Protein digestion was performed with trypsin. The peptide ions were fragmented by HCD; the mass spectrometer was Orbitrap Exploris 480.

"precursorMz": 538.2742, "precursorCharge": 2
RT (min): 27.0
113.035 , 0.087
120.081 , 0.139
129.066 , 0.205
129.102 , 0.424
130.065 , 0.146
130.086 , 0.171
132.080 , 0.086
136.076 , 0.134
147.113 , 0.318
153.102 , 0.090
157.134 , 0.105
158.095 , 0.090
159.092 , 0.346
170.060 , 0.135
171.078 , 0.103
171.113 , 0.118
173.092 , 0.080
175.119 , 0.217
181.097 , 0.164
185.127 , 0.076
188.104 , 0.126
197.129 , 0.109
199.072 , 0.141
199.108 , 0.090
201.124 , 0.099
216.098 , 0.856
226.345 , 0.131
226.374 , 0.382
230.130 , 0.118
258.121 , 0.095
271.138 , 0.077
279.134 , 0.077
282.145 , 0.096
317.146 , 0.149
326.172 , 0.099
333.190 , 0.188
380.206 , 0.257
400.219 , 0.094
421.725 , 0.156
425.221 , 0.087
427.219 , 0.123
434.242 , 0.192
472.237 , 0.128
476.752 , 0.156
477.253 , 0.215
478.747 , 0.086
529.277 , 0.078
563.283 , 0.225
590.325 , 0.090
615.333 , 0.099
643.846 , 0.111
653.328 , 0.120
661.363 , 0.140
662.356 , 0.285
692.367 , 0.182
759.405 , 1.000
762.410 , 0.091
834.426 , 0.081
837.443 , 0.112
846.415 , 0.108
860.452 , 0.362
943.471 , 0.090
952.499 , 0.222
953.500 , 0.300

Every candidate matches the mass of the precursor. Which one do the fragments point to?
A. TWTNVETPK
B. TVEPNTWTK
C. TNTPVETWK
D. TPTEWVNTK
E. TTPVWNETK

Pick C, TNTPVETWK.

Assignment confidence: very strong, 99%
Annotation:
y1-H2O	129.102
y1-NH3	130.086
y1	147.113
imm W	159.092
internal TP-CO	171.113
internal TP-H2O	181.097
a2	188.104
internal PV	197.129
b2-NH3	199.072
internal TP	199.108
b2	216.098
y4(2+)	282.145
b3	317.146
internal PVE	326.172
y2	333.190
y6(2+)	380.206
y7-H2O(2+)	421.725
internal TPVE	427.219
y3	434.242
y8-H2O(2+)	478.747
y4	563.283
y5	662.356
y6	759.405
y7	860.452